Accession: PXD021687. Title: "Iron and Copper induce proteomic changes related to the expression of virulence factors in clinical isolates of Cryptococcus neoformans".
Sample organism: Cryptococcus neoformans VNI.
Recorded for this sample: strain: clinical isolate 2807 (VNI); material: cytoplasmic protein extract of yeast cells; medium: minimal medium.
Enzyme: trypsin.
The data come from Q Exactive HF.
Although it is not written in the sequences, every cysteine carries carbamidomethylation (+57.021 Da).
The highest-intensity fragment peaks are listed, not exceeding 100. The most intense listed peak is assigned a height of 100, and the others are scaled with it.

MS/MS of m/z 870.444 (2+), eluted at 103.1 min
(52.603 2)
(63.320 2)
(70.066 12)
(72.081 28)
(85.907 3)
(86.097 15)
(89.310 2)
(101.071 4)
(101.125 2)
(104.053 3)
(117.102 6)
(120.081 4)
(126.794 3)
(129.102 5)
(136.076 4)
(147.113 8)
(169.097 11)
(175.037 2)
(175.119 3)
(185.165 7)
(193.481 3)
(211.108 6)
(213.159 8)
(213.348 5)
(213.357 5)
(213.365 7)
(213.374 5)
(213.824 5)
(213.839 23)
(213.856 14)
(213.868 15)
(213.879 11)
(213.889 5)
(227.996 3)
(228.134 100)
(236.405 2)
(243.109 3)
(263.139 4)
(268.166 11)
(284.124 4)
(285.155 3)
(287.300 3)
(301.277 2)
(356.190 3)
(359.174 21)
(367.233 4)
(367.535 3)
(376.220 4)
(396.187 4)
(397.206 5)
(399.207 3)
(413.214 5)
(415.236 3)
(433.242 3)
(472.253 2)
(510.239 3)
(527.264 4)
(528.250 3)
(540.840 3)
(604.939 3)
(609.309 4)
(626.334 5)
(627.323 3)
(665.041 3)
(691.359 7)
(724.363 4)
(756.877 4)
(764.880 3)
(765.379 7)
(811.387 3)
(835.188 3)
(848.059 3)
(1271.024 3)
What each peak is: y1 147.113, y4 376.220, y5 433.242, y8 724.363, y9 811.387, y15(2+) 691.359, y16(2+) 756.877, b2 228.134, b3 359.174, b5 527.264, b6 626.334, y1-H2O 129.102, b2-NH3 211.108, b5-NH3 510.239, b6-NH3 609.309, int. PA 169.097, int. PAV 268.166, int. MPAV 399.207, int. PAVF 415.236, int. PAVFG 472.253, imm(P) 70.066, imm(V) 72.081, imm(Q) 101.071, imm(M) 104.053, imm(F) 120.081
Suggested sequence: VQMPAVFGVSGFSGAGTK (prob. 99%)
Mods: none
Bonds covered: 9 of 17
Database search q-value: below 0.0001
Protein match: N-acetyl-gamma-glutamyl-phosphate reductase (CNAG_05753, J9VRN8)
Location: 737-754
Order taken from the database: V1-Q2, P4-A5, F7-V9, G11-S13, A15-T17